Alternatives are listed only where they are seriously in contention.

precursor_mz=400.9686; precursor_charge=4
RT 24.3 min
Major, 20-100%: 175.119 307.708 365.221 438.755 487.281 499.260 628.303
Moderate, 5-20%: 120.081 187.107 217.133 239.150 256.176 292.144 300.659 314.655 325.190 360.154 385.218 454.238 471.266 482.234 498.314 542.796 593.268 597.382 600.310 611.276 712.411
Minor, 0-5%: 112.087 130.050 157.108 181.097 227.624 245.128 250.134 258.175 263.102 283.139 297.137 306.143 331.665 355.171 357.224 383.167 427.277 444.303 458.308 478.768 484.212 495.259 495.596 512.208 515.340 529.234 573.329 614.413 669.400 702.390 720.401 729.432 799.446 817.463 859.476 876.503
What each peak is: y(1) = 175.119, y(3) = 444.303, y(4) = 515.340, y(4)(2+) = 258.175, y(5) = 614.413, y(5)(2+) = 307.708, y(6) = 729.432, y(6)(2+) = 365.221, y(7) = 876.503, y(7)(2+) = 438.755, y(8)(2+) = 487.281, y(8)(3+) = 325.190, b(2) = 256.176, b(3) = 385.218, b(4) = 499.260, b(4)(2+) = 250.134, b(5) = 628.303, b(5)(2+) = 314.655, y(1)-18 = 157.108, y(3)-17 = 427.277, y(4)-17 = 498.314, y(5)-17 = 597.382, y(6)-17 = 712.411, y(7)-17 = 859.476, y(8)-17(2+) = 478.768, y(9)-18(2+) = 542.796, y(10)-17(2+) = 600.310, b(2)-17 = 239.150, b(2)-17(2+) = 120.081, b(4)-17 = 482.234, b(5)-17 = 611.276, b(5)-17(2+) = 306.143, a(3) = 357.224, a(4) = 471.266, int PF-28 = 217.133, int PF = 245.128, int FD = 263.102, int PFD = 360.154, int RENE = 529.234, imm R-17 = 112.087
Best hit: VRENEPFDVALRR (99%)
Matched intensity: 86%; Precursor neutral mass: 1599.845 Da

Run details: Conditions of this sample: method: data-dependent acquisition. The protease used was trypsin. Note that fragmentation was by HCD.